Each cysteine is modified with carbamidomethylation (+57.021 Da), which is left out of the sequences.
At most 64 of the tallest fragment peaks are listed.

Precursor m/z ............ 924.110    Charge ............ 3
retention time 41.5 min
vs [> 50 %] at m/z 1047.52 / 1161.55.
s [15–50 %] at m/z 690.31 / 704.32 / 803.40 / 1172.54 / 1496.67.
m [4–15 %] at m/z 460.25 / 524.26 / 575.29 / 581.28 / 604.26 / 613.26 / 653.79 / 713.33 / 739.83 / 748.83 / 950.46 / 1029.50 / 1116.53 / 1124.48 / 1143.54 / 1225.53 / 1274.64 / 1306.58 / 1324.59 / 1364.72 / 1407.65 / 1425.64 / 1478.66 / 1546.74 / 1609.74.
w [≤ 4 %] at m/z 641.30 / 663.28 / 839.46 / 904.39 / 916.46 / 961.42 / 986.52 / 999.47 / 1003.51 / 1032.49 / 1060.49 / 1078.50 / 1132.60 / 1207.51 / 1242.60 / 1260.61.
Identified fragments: 460.25 [y4], 524.26 [y9(2+)], 575.29 [y5], 581.28 [y10(2+)], 604.26 [b10-H2O(2+)], 613.26 [b10(2+)], 653.79 [b11-H2O(2+)], 690.31 [y6], 704.32 [b12-H2O(2+)], 713.33 [b12(2+)], 739.83 [b13-H2O(2+)], 748.83 [b13(2+)], 803.40 [y7], 904.39 [b7], 950.46 [y8], 961.42 [b8], 1029.50 [y9-H2O], 1032.49 [b18-NH3(2+)], 1047.52 [y9], 1124.48 [b9], 1143.54 [y10-H2O], 1161.55 [y10], 1172.54 [y21-NH3(2+)], 1207.51 [b10-H2O], 1225.53 [b10], 1274.64 [y11], 1306.58 [b11-H2O], 1324.59 [b11], 1407.65 [b12-H2O], 1425.64 [b12], 1478.66 [b13-H2O], 1496.67 [b13], 1609.74 [b14]
ID: M[Oxidation]VYDEIHGYTVTAINPFLDDSTPR (very strong, 98%)
PTMs: oxidation on M1
Bond coverage: 14 of 23
Source protein: (thale cress) hypothetical protein (AXX17_At2g40150, A0A178VN99)
Species: Arabidopsis thaliana
Precursor neutral mass: 2769.308 Da
Residues whose order the peaks leave open: M1-H7, S21-R24

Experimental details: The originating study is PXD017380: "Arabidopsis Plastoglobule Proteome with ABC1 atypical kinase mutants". organism=Arabidopsis thaliana. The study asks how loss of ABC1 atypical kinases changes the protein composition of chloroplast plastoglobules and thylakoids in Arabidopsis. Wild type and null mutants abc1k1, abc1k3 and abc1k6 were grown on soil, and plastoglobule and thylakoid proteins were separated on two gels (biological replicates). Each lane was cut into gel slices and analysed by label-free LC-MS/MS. Recorded for this sample: strain: Col-0; time: 2.5 weeks growth; medium: soil, 16 hour photoperiod. Proteins were cut into peptides with trypsin. Run on Q Exactive.